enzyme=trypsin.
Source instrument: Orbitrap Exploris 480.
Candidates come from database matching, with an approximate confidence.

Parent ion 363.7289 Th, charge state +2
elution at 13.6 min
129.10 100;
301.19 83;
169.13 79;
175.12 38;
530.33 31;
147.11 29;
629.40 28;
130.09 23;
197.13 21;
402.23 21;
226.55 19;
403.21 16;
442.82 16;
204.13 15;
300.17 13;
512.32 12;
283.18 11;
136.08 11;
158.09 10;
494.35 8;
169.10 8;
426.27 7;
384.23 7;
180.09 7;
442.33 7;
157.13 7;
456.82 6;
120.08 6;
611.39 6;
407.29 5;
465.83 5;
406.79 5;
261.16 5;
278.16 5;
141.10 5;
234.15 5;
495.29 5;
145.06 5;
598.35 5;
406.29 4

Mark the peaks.
mz,ion
147.11,y1
204.13,y2
301.19,y3
402.23,y4
530.33,y5
629.40,y6
197.13,b2
426.27,b4
129.10,y1-H2O
130.09,y1-NH3
283.18,y3-H2O
384.23,y4-H2O
512.32,y5-H2O
611.39,y6-H2O
169.13,a2

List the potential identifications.
PVKTPGK, 99%

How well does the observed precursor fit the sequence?
The theoretical value, m/z 363.7291, yields a relative error of -0.5 ppm.